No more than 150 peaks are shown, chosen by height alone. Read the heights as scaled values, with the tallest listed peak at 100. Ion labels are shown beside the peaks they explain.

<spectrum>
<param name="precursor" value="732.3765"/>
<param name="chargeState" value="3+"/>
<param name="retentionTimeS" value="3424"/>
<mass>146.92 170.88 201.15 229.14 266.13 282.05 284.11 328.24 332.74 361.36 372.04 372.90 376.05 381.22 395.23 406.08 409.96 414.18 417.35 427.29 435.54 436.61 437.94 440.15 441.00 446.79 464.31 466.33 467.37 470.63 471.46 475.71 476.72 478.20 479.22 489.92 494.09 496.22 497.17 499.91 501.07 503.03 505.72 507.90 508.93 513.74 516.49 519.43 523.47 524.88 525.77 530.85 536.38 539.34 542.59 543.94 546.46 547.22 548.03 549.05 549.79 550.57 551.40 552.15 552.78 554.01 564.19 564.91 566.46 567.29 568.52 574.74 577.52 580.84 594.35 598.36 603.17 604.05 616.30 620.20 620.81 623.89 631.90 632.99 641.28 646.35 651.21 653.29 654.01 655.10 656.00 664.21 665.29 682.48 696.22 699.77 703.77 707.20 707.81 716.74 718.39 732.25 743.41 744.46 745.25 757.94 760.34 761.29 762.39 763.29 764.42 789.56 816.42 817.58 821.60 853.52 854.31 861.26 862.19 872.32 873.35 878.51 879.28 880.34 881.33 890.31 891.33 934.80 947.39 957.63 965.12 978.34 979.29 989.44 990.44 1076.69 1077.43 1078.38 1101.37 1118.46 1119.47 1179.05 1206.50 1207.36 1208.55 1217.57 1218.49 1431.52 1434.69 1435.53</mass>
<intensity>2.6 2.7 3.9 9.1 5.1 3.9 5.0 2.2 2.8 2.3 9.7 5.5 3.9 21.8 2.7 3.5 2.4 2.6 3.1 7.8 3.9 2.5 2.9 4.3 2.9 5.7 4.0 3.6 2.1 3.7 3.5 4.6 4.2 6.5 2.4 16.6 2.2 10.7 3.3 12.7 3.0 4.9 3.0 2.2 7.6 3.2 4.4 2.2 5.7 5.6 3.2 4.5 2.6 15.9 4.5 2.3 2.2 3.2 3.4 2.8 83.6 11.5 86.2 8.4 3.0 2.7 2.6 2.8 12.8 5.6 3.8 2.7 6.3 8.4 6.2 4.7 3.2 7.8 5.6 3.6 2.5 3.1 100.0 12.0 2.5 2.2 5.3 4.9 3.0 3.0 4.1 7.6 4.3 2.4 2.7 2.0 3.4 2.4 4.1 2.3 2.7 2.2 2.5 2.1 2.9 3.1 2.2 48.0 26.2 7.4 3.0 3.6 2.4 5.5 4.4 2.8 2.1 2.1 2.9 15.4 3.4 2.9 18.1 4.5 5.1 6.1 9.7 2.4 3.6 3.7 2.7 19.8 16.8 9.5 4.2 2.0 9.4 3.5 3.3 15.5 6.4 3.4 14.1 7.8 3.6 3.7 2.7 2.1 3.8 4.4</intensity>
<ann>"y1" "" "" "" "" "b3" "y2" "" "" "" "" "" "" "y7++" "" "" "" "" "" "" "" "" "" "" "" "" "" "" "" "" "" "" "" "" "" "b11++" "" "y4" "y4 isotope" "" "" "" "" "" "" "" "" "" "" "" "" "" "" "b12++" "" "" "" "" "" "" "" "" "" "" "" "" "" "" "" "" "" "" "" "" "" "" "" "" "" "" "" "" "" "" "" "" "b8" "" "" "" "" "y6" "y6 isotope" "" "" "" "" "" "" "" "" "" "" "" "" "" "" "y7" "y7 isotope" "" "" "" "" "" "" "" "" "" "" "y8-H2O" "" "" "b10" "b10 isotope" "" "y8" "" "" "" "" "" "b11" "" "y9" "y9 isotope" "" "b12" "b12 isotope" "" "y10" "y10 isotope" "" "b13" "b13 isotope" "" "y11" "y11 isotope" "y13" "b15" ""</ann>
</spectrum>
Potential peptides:
1. SGHLAGAGLDVVEVEPPAPDHK - confident, 99%
Formula: C96H151N27O32 | Monoisotopic mass: 2194.1018 Da | Matched intensity: 29% | Cleavages seen: 13 of 21 | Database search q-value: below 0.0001 | Measured neutral mass: 2194.108 Da | Residues the ladder does not order: S1-H3, L4-G8, P17-A18, P19-D20

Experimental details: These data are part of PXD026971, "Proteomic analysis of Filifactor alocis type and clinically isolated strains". The sample originates from Filifactor alocis. Plate-grown cells (FAA, anaerobic, 3 days) suspended in PBS, digested with PreOmics iST kit; nano-LC C18 (EASY-Spray) 110 min gradient, Orbitrap Fusion DDA, HCD ion trap MS/MS; pooled reference sample for Progenesis label-free quantification. Conditions of this sample: material: cells; medium: fastidious anaerobe agar; time: 3 days; extract: tryptic digest (PreOmics iST). Digestion of the proteins employed trypsin. The fragmentation method was HCD, and the measurements were made on Orbitrap Fusion. Fragment m/z values are accurate only to about 0.5.